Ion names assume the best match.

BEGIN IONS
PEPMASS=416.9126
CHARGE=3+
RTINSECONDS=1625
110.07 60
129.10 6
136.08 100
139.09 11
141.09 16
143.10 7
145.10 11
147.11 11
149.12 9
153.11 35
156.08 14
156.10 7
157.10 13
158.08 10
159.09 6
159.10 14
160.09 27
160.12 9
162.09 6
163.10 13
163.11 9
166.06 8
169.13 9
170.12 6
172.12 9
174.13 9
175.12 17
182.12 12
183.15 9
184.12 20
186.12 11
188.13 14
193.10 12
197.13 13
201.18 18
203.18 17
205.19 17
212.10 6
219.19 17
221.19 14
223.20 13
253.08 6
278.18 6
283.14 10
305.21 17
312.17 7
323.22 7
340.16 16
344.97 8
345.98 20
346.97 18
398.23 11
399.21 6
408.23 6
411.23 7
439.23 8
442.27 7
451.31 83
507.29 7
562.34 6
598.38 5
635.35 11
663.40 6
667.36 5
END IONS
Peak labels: 136.08 (imm. Y); 169.13 (a2); 197.13 (b2); 212.10 (int PGG); 283.14 (int PGGA); 340.16 (int PGGAG); 411.23 (precursor-NH3^3); 451.31 (y1); 507.29 (b6); 635.35 (b8)
Putative IDs:
1. VPVPGGAGYK[+304.2054] | 50%
2. something unlisted | 50%
Measured neutral mass: 1247.716 Da

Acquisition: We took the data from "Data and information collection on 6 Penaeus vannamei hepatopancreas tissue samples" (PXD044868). Sample source (organism): Penaeus vannamei. Sample details: material: hepatopancreas; treatment: white spot syndrome virus infection; time: 12 h post infection. Proteolytic enzyme: trypsin. Instrument | Q Exactive HF.